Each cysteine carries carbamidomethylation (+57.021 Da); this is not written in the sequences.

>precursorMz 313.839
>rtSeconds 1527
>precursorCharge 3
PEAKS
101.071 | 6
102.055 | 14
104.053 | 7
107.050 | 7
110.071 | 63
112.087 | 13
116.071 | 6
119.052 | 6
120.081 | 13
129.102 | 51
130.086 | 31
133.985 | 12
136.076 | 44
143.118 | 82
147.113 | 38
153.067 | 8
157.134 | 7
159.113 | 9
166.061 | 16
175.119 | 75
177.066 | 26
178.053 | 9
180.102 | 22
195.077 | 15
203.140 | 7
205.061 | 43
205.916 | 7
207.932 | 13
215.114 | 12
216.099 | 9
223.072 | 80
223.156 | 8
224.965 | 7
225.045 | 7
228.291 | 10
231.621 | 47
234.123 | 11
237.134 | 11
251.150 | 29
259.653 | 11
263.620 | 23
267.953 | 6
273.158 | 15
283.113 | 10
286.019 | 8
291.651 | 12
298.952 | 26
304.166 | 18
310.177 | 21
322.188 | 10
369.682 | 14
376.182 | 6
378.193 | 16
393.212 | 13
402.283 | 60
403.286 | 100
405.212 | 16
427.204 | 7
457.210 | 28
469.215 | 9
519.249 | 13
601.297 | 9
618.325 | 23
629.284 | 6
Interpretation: ALHVNTER (prob. 99%)
Mods: none | Molecular formula: C39H66N14O13 | Monoisotopic mass: 938.4934 Da | Organism: Bombyx mori
Identified fragments: 175.119 (y1); 110.071 (Imm-H); 618.325 (y5); 304.166 (y2); 378.193 (y6²⁺); 405.212 (y3); 102.055 (Imm-E); 369.682 (y6-NH3²⁺); 112.087 (Imm-R-NH3); 519.249 (y4); 322.188 (b3); 601.297 (y5-NH3); 157.134 (a2)

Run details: organism=Bombyx mori. Recorded for this sample: material: whole animal; time: egg, freshly laid (white); stage: egg. Digestion of the proteins employed trypsin. Peptides were fragmented with HCD and the spectra were recorded on Orbitrap Exploris 480.